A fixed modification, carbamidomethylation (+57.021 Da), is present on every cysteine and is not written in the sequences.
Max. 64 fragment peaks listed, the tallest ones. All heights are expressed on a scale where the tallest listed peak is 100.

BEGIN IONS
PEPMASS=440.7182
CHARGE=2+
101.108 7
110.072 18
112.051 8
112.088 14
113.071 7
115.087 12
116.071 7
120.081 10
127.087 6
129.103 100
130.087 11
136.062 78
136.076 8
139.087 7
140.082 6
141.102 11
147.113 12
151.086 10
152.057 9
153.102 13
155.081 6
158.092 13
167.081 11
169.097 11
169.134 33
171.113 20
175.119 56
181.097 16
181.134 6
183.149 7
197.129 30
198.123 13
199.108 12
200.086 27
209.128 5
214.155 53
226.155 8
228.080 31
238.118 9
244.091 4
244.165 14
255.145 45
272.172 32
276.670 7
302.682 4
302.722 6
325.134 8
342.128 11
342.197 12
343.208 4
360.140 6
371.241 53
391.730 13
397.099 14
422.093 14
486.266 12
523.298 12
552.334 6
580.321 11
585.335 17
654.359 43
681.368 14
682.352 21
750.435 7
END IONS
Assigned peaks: 101.108 = a1 | 112.088 = immonium R-NH3 | 158.092 = y1-NH3 | 175.119 = y1 | 198.123 = b2-H3PO4 | 255.145 = y2-NH3 | 272.172 = y2 | 371.241 = y3 | 391.730 = prec-H3PO4^2 | 486.266 = y4 | 585.335 = y5 | 654.359 = y6-H3PO4
ID: KS[+79.9663]VDVPR
Chance of being right: 0.99
Modifications: phosphorylation on S2; Elemental formula: C34H62N11O14P; Precursor error: +0.4 ppm; Share of listed intensity explained: 29%; Protein: SH3 domain-containing protein (NCU07012, Q7S8D4); Taxon: Neurospora crassa; Stretches of unproven order: K1-S2

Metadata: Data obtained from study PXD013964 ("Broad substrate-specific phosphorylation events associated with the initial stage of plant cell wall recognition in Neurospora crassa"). Biological source: Neurospora crassa. Conditions of this sample: strain: FGSC 2489; genotype: wild type; medium: Vogel's salts, pre-grown on 2% sucrose; treatment: D-glucose; dose: 2 mM; time: 2 minute; extract: IMAC phosphopeptide enrichment. The proteins had been digested by trypsin. Acquisition was done on Q Exactive.